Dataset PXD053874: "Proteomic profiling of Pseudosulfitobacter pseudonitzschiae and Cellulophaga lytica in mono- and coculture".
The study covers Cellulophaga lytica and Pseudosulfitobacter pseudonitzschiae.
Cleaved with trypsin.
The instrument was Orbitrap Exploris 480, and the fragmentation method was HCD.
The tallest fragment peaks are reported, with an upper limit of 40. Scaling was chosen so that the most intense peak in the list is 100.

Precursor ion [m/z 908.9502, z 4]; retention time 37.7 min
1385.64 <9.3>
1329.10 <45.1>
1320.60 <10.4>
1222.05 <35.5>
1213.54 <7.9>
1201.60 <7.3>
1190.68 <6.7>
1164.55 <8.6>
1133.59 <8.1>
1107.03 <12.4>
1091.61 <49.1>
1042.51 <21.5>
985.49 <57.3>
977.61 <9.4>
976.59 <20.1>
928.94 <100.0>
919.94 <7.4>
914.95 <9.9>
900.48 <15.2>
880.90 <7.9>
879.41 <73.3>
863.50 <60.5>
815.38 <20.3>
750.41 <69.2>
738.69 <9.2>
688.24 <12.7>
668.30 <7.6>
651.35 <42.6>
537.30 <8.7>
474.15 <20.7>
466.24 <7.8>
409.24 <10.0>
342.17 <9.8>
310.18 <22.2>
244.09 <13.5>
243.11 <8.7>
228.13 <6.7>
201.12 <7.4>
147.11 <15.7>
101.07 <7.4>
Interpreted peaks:
  147.11 y1 +K
  310.18 y2 +Y
  409.24 y3 +V
  537.30 y4 +Q
  651.35 y5 +N
  750.41 y6 +V
  863.50 y7 +L
  976.59 y8 +I
  1091.61 y9 +D
  1190.68 y10 +V
  201.12 b2 +SL
  466.24 b4 +QH
  668.30 b6 +SD
  1201.60 b10
  815.38 b14²⁺
  879.41 b15²⁺ +Q
  928.94 b16²⁺ +V
  985.49 b17²⁺ +I
  1042.51 b18²⁺ +N
  1107.03 b19²⁺ +E
  1164.55 b20²⁺ +D
  1222.05 b21²⁺ +D
  1329.10 b23²⁺ +VD
  1385.64 b24²⁺ +I
  919.94 b16-H2O²⁺
  1213.54 b21-NH3²⁺
  1320.60 b23-NH3²⁺
  228.13 internal QV
  243.11 internal NQ
  244.09 internal NE
  474.15 internal NEDD
  101.07 Q immonium
Possible sequences:
* SLQHSDYITRPDSEQVINEDDVDILVNQVYK - 0.99
PTMs: none
Theoretical neutral mass: 3631.7642 Da
Matched intensity: 91%